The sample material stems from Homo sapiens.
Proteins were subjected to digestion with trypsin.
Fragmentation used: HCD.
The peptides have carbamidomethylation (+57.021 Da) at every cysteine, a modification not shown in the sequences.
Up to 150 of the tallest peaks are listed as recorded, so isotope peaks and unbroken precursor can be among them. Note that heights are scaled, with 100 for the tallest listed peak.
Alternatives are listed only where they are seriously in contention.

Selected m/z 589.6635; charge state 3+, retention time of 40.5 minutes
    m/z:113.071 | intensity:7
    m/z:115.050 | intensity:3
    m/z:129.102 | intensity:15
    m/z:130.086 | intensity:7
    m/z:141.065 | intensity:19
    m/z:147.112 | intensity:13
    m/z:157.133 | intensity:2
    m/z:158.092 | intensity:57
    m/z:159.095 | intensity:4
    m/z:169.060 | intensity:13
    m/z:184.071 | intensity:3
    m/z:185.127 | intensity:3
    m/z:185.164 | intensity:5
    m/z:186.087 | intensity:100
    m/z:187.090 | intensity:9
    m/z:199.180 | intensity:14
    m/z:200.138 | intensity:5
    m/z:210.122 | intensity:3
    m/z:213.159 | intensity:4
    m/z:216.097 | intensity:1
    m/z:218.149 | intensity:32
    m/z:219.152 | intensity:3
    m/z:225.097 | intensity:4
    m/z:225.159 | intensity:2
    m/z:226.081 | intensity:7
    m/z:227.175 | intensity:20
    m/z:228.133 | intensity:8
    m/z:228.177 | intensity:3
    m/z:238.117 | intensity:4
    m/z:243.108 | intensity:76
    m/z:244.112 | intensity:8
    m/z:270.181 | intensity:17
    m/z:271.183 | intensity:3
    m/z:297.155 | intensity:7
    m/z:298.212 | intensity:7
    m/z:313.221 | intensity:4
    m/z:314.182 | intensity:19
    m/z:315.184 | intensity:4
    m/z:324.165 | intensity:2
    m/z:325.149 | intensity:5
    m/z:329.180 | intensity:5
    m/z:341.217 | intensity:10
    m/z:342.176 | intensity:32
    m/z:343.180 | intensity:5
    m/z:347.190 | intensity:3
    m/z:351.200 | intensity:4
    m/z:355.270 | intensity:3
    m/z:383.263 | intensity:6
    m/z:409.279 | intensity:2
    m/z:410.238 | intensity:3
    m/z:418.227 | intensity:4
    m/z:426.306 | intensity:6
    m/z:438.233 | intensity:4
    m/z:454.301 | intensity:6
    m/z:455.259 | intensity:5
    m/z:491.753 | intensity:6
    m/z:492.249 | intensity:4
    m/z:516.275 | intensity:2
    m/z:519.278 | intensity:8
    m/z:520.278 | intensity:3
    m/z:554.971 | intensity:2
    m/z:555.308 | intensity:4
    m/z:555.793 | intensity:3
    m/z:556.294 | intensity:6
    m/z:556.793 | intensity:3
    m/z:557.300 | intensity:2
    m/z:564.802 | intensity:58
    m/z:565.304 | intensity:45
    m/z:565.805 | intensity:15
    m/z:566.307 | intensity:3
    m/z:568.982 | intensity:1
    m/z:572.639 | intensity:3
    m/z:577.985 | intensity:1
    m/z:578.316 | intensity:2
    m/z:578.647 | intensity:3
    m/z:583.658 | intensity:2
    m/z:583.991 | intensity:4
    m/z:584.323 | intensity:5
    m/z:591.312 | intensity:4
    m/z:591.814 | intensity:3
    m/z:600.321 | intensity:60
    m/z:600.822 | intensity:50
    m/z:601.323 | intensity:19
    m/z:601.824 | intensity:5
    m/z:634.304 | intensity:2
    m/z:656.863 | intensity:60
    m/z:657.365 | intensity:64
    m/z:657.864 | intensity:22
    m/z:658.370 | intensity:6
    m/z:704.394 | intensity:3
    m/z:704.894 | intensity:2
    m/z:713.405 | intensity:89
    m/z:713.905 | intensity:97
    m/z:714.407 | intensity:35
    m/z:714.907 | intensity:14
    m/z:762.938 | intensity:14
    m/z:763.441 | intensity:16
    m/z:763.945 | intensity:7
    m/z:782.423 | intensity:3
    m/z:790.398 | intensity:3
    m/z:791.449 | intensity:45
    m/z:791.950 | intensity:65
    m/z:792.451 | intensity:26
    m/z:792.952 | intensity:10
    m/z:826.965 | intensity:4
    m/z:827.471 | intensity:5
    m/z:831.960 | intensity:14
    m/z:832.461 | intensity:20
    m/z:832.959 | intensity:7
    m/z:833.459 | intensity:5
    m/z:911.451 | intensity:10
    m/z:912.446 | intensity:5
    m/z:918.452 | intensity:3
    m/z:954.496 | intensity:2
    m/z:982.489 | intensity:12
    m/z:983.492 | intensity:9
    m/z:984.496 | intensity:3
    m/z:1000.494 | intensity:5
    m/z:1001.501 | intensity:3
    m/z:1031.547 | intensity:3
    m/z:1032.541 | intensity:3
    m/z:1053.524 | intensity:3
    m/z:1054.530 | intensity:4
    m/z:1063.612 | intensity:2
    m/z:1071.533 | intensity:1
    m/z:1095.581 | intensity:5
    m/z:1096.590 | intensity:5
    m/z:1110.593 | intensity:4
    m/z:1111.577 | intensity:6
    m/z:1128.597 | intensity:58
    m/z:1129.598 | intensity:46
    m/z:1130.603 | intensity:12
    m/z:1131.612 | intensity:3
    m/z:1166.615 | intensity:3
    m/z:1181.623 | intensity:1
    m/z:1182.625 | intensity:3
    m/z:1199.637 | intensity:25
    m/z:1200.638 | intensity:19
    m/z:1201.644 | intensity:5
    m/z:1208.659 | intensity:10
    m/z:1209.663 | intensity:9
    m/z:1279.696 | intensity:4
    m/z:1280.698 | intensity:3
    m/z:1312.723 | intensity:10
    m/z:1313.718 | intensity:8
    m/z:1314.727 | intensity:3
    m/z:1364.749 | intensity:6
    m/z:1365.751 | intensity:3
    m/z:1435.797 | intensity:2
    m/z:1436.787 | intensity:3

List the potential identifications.
NAGVILAPLQRN[+0.9840]TAEAK
Assignment confidence: very high

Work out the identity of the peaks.
- 186.087: b2
- 713.905: y13^2+ 13C
- 713.405: y13^2+
- 243.108: b3
- 791.950: y15^2+ 13C
- 657.365: y12^2+ 13C
- 600.321: y11^2+
- 656.863: y12^2+
- 564.802: y10^2+
- 1128.597: y10
- 158.092: a2
- 600.822: y11^2+ 13C
- 1129.598: y10 13C
- 565.304: y10^2+ 13C
- 791.449: y15^2+
- 714.407: y13^2+ 13C2
- 218.149: y2
- 342.176: b4
- 792.451: y15^2+ 13C2
- 1199.637: y11
- 657.864: y12^2+ 13C2
- 227.175: internal IL
- 601.323: y11^2+ 13C2
- 314.182: a4
- 1200.638: y11 13C
- 270.181: internal GVI
- 763.441: y14^2+ 13C
- 565.805: y10^2+ 13C2
- 129.102: y1-H2O
- 714.907: y13^2+ 13C3
- 199.180: internal IL-CO
- 762.938: y14^2+
- 169.060: b2-NH3
- 147.112: y1
- 1130.603: y10 13C2
- 792.952: y15^2+ 13C3
- 341.217: internal AGVI
- 1312.723: y12
- 187.090: b2 13C
- 1313.718: y12 13C
- 228.133: internal AGV
- 244.112: b3 13C
- 519.278: y5
- 226.081: b3-NH3
- 130.086: y1-NH3
- 763.945: y14^2+ 13C2
- 298.212: internal ILA
- 1111.577: y10-NH3
- 556.294: y10-NH3^2+
- 383.263: internal GVIL
- 658.370: y12^2+ 13C3
- 325.149: b4-NH3
- 1201.644: y11 13C2
- 200.138: y2-H2O
- 827.471: y16^2+ 13C
- 584.323: p-NH3^3+ 13C
- 343.180: b4 13C
- 329.180: y3-H2O
- 455.259: b5
- 601.824: y11^2+ 13C3
- 185.164: internal VI-CO
- 159.095: a2 13C
- 418.227: y4
- 591.312: y11-H2O^2+
- 438.233: b5-NH3
- 1110.593: y10-H2O
- 315.184: a4 13C
- 213.159: internal VI
- 826.965: y16^2+
- 225.097: b3-H2O
- 583.991: p-NH3^3+
- 1031.547: y9
- 1314.727: y12 13C2
- 271.183: internal GVI 13C
- 520.278: y5 13C
- 566.307: y10^2+ 13C3
- 347.190: y3
- 1032.541: y9 13C
- 556.793: y10-NH3^2+ 13C
- 219.152: y2 13C
- 185.127: internal LA
- 591.814: y11-H2O^2+ 13C
- 555.793: y10-H2O^2+
- 410.238: internal APLQ
- 704.394: y13-H2O^2+
- 228.177: internal IL 13C
- 1131.612: y10 13C3
- 790.398: y7
- 157.133: internal LA-CO
- 516.275: y9^2+
- 583.658: p-H2O^3+
- 324.165: b4-H2O
- 634.304: y6
- 704.894: y13-H2O^2+ 13C
- 1181.623: y11-H2O

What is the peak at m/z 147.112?
Assignment for m/z 147.112: y1, i.e. the last residue (K), charge 1+.

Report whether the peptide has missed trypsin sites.
Missed cleavage count: 1; located after R11.

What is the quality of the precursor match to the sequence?
m/z calculated: 589.6635. Resulting error: 0.0 ppm.

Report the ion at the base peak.
Assignment for m/z 186.087: b2, i.e. the first 2 residues (NA), charge 1+.